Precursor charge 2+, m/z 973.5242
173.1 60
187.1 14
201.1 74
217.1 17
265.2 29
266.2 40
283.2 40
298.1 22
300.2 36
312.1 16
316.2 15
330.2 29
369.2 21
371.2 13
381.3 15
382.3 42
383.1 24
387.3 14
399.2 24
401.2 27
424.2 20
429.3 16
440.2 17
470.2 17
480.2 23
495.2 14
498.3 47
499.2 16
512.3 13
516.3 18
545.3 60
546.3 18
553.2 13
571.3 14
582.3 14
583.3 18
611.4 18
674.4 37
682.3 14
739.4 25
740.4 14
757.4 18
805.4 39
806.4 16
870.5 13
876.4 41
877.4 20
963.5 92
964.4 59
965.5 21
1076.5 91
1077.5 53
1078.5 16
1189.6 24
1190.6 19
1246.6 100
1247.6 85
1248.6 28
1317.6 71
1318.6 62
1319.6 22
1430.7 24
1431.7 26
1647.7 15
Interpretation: SIVSELAGLLSAMEYVQK[Label:13C(6)15N(2)] 99%
PTMs: a heavy SILAC label on K18 | Molecular formula: C80[13C]6H144N18[15N]2O28S | Calculated mass: 1945.0322 Da | Precursor error: +0.9 ppm | Share of listed intensity explained: 72% | Cleavages seen: 15 of 17 | Protein: Signal transducer and activator of transcription 3 (STAT3, P40763) | Protein positions: 216-233 | Species: Homo sapiens | Observed mass: 1945.034 Da
Fragment ions:
173.1 → a2
201.1 → b2
265.2 → y2-H2O
266.2 → y2-NH3
283.2 → y2
300.2 → b3
369.2 → b4-H2O
382.3 → y3
387.3 → b4
498.3 → b5-H2O
499.2 → b5-H2O M+1
516.3 → b5
545.3 → y4
546.3 → y4 M+1
611.4 → b6-H2O
674.4 → y5
682.3 → b7-H2O
739.4 → b8-H2O
740.4 → b8-H2O M+1
757.4 → b8
805.4 → y6
806.4 → y6 M+1
870.5 → b9
876.4 → y7
877.4 → y7 M+1
963.5 → y8
1076.5 → y9
1077.5 → y9 M+1
1189.6 → y10
1190.6 → y10 M+1
1246.6 → y11
1247.6 → y11 M+1
1317.6 → y12
1318.6 → y12 M+1
1430.7 → y13
1431.7 → y13 M+1

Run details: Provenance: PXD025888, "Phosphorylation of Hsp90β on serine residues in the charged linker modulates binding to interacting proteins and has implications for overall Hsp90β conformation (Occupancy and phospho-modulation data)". The biological material was derived from Homo sapiens. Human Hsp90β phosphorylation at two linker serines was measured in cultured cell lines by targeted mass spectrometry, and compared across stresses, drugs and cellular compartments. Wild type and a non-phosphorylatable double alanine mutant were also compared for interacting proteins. Instrument used: Orbitrap Fusion. Fragments were measured at unit resolution, so match them within 0.5 m/z.